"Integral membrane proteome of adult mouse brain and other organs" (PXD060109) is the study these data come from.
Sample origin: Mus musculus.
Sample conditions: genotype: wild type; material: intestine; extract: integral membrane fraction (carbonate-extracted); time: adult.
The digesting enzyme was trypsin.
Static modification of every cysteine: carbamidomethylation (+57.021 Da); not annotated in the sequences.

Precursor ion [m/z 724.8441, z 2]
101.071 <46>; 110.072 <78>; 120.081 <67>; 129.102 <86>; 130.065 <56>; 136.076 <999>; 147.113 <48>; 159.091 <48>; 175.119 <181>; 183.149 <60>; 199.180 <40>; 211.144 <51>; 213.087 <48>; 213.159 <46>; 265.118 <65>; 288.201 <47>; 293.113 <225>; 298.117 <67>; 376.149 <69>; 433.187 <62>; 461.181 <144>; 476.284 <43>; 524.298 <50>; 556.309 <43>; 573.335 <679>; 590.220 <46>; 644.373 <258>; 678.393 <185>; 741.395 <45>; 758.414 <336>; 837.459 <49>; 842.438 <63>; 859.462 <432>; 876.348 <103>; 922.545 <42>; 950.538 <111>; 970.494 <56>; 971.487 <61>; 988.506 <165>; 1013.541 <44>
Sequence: [Gln->pyro-Glu]-QWYETNAPSTIR
Certainty: secure, 99%
Theoretical neutral mass: 1447.6732 Da
Precursor error: +0.3 ppm
Backbone bonds with an ion: 9 of 11
Protein: Keratin, type I cytoskeletal 20 (Krt20, Q9D312)
Location: 111-122
Species: Mus musculus
Stretches of unproven order: Q1-W2, S9-T10
Fragment assignments: imm. Y (136.076); y5 (573.335); y8 (859.462); y7 (758.414); y6 (644.373); internal YE (293.113); y1 (175.119); y9 (988.506); b3 (461.181); b7 (876.348); b2 (298.117); internal YE-CO (265.118); y8-NH3 (842.438); a3 (433.187); y9-NH3 (971.487); y9-H2O (970.494); imm. W (159.091); y2 (288.201); b4 (590.220); imm. Q (101.071); y7-NH3 (741.395); y4 (476.284); y5-NH3 (556.309)
Likely co-fragmented peptide: QLVRPDQLPIYTAPPLHSK/3 at m/z 725.08, with y1 (147.113); y6 (678.393); b7 (837.459); b8 (950.538); y9 (1013.541)